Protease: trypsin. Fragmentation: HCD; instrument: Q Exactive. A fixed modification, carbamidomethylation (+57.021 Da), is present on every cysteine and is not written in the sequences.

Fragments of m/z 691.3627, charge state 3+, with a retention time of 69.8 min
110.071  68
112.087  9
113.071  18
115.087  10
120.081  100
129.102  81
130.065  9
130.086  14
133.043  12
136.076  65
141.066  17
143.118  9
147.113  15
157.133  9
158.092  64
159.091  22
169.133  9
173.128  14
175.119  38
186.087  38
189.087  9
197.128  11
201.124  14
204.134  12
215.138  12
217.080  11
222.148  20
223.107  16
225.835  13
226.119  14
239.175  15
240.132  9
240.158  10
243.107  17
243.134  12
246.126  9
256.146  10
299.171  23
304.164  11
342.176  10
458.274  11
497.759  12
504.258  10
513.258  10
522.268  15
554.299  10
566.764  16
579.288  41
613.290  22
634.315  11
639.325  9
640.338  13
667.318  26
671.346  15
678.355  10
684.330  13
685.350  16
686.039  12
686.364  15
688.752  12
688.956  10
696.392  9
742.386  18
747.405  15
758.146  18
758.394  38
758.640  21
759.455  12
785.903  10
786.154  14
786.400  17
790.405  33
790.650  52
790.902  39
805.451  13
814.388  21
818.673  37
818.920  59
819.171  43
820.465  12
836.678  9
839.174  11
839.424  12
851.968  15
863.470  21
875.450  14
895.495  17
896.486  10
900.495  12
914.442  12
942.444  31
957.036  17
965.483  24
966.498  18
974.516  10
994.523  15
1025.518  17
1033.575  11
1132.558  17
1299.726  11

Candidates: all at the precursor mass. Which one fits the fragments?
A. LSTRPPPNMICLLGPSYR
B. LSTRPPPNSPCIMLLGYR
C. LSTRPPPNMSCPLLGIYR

LSTRPPPNMICLLGPSYR, choice A.

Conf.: 0.99
Ion assignments:
- y1, 175.119
- y4, 522.268
- y5, 579.288
- y7, 805.451
- y8, 965.483
- b2, 201.124
- b4, 458.274
- b8, 863.470
- b9, 994.523
- b9^2, 497.759
- b10^2, 554.299
- b11^2, 634.315
- b13^2, 747.405
- y1-NH3, 158.092
- y4-H2O, 504.258
- a2, 173.128
- precursor-H2O^3, 685.350
- imm(R-NH3), 112.087
- imm(C(cam)), 133.043
- imm(Y), 136.076